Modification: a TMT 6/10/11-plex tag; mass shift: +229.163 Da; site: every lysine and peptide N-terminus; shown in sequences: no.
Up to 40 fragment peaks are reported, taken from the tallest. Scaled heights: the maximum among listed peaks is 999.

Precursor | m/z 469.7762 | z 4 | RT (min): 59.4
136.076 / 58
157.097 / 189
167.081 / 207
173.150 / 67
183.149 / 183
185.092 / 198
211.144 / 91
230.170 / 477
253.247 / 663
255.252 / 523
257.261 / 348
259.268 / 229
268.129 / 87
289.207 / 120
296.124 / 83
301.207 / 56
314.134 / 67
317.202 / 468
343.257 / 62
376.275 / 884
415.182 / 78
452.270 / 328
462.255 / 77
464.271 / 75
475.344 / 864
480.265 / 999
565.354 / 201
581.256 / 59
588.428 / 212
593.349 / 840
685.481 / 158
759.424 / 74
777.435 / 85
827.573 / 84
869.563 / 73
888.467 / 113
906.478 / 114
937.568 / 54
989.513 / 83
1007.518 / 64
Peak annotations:
376.275,y1 +K
475.344,y2 +V
588.428,y3 +L
685.481,y4 +P
869.563,y6 +PS
317.202,b1 +S
480.265,b2 +Y
593.349,b3 +L
777.435,b5 +PS
906.478,b6 +E
1007.518,b7 +T
462.255,b2-H2O
759.424,b5-H2O
888.467,b6-H2O
989.513,b7-H2O
289.207,a1
452.270,a2
565.354,a3
157.097,PS-CO internal
167.081,PS-H2O internal
183.149,LP-CO internal
185.092,PS internal
211.144,LP internal
296.124,PSE-H2O internal
314.134,PSE internal
415.182,PSET internal
136.076,immonium Y
230.170,intact tag
Possible identities: {"SYLPSETPSPLVK": "secure"}
Modified residues: only the fixed ones; Monoisotopic mass: 1875.0759 Da; Precursor error: -0.1 ppm; Measured neutral mass: 1875.076 Da

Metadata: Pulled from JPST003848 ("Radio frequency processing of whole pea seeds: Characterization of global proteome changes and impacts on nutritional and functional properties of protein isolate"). The sample was prepared from Lathyrus oleraceus subsp. oleraceus. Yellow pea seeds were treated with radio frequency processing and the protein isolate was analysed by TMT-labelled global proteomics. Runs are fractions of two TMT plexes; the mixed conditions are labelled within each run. Recorded for this sample: material: seed protein isolate. Protease used: trypsin. The measurements were made on Q Exactive.